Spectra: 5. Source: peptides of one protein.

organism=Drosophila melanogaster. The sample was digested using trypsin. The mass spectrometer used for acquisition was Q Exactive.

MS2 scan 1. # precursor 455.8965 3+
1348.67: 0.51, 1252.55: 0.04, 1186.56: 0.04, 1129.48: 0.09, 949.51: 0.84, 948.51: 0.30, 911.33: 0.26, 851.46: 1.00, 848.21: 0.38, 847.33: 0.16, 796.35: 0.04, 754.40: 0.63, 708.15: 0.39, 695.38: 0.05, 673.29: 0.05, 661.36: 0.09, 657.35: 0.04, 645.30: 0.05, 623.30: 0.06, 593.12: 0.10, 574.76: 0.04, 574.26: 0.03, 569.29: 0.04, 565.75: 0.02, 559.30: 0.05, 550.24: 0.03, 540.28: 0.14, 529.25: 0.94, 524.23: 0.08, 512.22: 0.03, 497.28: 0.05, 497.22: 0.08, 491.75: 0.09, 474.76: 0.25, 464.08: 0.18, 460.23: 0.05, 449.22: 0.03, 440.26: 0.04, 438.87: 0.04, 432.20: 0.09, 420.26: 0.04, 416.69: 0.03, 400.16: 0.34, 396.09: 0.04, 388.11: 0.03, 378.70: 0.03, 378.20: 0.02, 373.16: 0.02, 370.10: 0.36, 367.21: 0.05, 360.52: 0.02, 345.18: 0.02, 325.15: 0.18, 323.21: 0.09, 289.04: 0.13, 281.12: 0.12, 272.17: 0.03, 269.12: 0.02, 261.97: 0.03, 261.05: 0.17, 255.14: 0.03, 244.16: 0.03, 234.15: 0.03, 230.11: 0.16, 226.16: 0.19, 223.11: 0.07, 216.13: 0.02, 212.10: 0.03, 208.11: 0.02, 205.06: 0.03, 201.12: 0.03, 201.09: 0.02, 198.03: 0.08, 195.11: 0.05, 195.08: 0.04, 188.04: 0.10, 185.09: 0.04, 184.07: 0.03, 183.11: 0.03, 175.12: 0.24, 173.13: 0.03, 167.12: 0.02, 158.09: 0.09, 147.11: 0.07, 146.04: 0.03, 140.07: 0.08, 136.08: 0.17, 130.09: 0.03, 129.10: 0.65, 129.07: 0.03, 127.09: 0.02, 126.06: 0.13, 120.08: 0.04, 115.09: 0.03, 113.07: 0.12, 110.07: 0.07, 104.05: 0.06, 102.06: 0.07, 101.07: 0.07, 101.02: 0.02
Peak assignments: 175.12 = y1 +R; 432.20 = y3 +PC[+57.0215]; 529.25 = y4 +P; 657.35 = y5 +K; 754.40 = y6 +P; 851.46 = y7 +P; 948.51 = y8 +P; 474.76 = y8++; 540.28 = y9++ +M; 230.11 = b2 +QT; 158.09 = y1-NH3; 212.10 = b2-H2O; 269.12 = b3-H2O; 400.16 = b4-H2O; 497.22 = b5-H2O; 101.07 = a1; 323.21 = int(PPK); 420.26 = int(PPPK); 104.05 = immonium M
Matches:
- QTGMPPPKPPC[+57.0215]R (very strong, 98%)

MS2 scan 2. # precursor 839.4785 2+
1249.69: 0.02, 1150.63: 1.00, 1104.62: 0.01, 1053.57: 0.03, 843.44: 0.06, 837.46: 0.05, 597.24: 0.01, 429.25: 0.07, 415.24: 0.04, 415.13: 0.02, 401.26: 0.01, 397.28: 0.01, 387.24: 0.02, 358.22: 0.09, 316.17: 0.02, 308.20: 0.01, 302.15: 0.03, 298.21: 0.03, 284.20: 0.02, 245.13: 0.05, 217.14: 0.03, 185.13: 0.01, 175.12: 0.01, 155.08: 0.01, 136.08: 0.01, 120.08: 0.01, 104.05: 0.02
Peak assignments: 175.12 = y1 +R; 843.44 = y7; 1053.57 = y9 +PI; 1150.63 = y10 +P; 1249.69 = y11 +V; 245.13 = b2 +ML; 358.22 = b3 +L; 429.25 = b4 +A; 217.14 = a2; 401.26 = a4; 185.13 = int(LA); 284.20 = int(LAV); 298.21 = int(LLA); 308.20 = int(PPI); 397.28 = int(LLAV); 104.05 = immonium M
Matches:
- MLLAVPPIPITEMPR (very strong, 99%)

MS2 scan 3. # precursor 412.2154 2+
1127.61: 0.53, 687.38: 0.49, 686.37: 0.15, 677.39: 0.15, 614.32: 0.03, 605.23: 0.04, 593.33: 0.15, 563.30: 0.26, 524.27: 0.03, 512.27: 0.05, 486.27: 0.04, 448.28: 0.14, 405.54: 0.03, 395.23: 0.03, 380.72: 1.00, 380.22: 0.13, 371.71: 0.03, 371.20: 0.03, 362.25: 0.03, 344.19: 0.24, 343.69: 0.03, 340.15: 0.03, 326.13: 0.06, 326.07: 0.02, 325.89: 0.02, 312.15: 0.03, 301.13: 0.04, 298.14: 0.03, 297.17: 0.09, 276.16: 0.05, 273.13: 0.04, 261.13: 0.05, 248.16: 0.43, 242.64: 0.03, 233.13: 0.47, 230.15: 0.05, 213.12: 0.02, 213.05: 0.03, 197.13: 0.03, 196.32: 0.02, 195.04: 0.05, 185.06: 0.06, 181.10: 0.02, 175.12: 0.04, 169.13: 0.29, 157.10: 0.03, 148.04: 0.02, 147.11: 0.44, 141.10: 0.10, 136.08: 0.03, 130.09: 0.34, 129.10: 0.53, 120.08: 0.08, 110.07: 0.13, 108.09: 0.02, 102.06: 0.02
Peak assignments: 147.11 = y1 +K; 248.16 = y2 +T; 448.28 = y4 +SI; 563.30 = y5 +D; 261.13 = b2 +M[+15.9949]I; 129.10 = y1-H2O; 130.09 = y1-NH3; 230.15 = y2-H2O; 197.13 = b2-CH4SO; 312.15 = b3-CH4SO; 512.27 = b5-CH4SO; 233.13 = a2; 380.22 = precursor-CH4SO++
Matches:
- M[+15.9949]IDSITK (strong, 95%)

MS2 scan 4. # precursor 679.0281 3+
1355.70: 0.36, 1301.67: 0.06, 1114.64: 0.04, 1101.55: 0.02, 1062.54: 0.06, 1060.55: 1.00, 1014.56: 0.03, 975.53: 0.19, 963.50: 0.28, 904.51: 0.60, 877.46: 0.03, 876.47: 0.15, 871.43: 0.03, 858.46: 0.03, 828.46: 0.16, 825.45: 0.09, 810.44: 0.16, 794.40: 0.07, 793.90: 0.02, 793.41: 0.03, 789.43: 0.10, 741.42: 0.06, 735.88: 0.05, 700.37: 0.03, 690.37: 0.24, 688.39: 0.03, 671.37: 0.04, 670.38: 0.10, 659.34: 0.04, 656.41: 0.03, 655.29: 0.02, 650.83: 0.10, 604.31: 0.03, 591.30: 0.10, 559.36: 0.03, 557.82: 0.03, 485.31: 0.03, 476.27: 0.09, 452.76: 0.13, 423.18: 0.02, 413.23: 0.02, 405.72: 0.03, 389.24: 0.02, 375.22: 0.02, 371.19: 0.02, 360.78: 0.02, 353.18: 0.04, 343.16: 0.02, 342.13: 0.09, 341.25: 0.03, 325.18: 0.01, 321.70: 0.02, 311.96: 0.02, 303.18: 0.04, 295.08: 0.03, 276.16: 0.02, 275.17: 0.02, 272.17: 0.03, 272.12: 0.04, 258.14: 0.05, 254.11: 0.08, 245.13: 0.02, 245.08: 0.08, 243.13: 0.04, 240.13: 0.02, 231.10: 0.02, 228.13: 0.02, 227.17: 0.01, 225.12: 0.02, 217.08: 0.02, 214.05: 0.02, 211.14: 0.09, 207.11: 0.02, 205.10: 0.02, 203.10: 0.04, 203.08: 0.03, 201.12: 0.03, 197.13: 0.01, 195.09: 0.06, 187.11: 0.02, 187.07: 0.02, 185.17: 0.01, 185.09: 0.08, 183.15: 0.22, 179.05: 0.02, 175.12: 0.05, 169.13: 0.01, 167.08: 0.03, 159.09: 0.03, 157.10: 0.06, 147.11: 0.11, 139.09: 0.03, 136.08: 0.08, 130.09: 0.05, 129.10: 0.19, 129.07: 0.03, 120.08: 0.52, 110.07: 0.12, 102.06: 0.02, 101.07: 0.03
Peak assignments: 147.11 = y1 +K; 276.16 = y2 +E; 389.24 = y3 +I; 476.27 = y4 +S; 591.30 = y5 +D; 690.37 = y6 +V; 789.43 = y7 +V; 876.47 = y8 +S; 963.50 = y9 +S; 1060.55 = y10 +P; 604.31 = y11++ +F; 341.25 = b3 +KVI; 485.31 = b5 +GS; 670.38 = b7 +GQ; 741.42 = b8 +A; 828.46 = b9 +S; 975.53 = b10 +F; 129.10 = y1-H2O; 130.09 = y1-NH3; 258.14 = y2-H2O; 858.46 = y8-H2O; 211.14 = b2-NH3; 810.44 = b9-H2O; 405.72 = b9-H2O++; 157.10 = int(PS-CO); 167.08 = int(PS-H2O); 185.09 = int(PS); 187.11 = int(SV); 201.12 = int(SI); 225.12 = int(IE-H2O); 243.13 = int(IE); 245.13 = int(FP); 254.11 = int(PSS-H2O); 272.12 = int(PSS); 371.19 = int(PSSV); 101.07 = immonium Q; 102.06 = immonium E; 120.08 = immonium F
Matches:
- KVIGSGQASFPSSVVDSIEK (very strong, 99%)

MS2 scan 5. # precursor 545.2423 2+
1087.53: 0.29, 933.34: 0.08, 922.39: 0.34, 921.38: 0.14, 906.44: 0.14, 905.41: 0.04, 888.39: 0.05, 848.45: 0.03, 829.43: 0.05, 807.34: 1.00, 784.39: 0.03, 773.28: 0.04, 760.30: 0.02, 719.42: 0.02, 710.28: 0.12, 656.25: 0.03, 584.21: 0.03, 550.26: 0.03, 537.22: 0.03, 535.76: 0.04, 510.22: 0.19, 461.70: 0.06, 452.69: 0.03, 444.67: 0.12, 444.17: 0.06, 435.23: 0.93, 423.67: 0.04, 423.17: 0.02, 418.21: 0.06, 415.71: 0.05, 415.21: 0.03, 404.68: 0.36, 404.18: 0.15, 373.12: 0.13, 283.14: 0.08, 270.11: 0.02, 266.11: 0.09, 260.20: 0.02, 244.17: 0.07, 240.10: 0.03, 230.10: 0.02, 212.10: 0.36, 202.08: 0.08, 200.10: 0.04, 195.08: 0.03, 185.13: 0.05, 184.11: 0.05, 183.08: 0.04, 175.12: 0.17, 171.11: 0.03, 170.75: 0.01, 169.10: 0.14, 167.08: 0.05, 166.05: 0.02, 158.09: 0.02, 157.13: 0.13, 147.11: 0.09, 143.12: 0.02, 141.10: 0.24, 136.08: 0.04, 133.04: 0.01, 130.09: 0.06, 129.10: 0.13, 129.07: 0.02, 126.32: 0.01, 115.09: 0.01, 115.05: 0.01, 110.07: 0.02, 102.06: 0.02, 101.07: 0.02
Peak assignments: 175.12 = y1 +R; 435.23 = y3 +PY; 550.26 = y4 +D; 807.34 = y6 +PC[+57.0215]; 404.18 = y6++; 921.38 = y7 +N; 169.10 = b2 +AP; 283.14 = b3 +N; 158.09 = y1-NH3; 418.21 = y3-NH3; 452.69 = y7-NH3++; 266.11 = b3-NH3; 141.10 = a2; 184.11 = int(PN-CO); 212.10 = int(PN); 373.12 = int(PC[+57.0215]D); 133.04 = immonium C(cam); 136.08 = immonium Y
Matches:
- APNPC[+57.0215]DPYR (very strong, 99%)

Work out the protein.
GH11706p (Dmel\CG14355, Q9VFM5).

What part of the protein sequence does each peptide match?
KVIGSGQASFPSSVVDSIEK (114-133), MIDSITK (261-267), QTGMPPPKPPCR (268-279), MLLAVPPIPITEMPR (993-1007), APNPCDPYR (1011-1019).

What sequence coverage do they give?
63 of 1024 residues, which is 6%.